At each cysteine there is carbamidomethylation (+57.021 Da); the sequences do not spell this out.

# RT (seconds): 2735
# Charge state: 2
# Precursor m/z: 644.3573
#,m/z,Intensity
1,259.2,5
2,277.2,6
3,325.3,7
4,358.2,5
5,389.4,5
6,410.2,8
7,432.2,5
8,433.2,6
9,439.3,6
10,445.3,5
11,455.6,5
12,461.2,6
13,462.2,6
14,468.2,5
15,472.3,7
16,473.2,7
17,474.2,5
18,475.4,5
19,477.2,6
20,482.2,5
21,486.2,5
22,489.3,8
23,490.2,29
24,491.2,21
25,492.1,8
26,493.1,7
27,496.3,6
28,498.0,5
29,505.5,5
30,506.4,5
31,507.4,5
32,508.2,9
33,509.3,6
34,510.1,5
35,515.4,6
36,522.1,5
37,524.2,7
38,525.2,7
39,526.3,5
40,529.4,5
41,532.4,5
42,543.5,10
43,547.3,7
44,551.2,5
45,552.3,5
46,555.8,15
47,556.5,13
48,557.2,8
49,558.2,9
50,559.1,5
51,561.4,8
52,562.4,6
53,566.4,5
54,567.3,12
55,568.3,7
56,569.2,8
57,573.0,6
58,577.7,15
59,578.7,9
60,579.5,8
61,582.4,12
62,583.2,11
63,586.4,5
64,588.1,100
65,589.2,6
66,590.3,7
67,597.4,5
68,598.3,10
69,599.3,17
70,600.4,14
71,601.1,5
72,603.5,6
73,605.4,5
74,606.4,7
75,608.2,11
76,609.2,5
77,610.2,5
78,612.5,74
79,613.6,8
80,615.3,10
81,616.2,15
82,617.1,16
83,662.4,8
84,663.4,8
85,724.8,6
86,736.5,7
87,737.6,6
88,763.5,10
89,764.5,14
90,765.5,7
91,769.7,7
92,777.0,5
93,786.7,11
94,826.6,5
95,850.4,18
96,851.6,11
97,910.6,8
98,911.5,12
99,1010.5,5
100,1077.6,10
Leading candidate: LPGGINSM[+15.9949]ILTR
Estimated confidence: near certain, 98%
Calculated mass: 1286.7017 Da; Matched intensity: 18%; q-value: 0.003; Protein: Cilia- and flagella-associated protein 52 (TCDM_07459, V5BIZ5); Location: 246-257; Taxon: Trypanosoma cruzi; Measured neutral mass: 1286.700 Da; Stretches of unproven order: S7-I9, L10-R12
Assigned peaks: 325.3 = b4; 389.4 = y3; 410.2 = a5; 588.1 = y11²⁺; 736.5 = y6; 850.4 = y7; 851.6 = y7 M+1; 1077.6 = y10

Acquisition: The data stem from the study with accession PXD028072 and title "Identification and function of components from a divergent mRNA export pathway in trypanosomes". Sampled organism(s): Trypanosoma cruzi Dm28c. Sample details: strain: Dm28c; genotype: wild type. Proteins were digested with trypsin. Measurements were performed with LTQ Orbitrap XL ETD as the instrument. Low-resolution MS/MS; allow 0.5 m/z on fragment masses.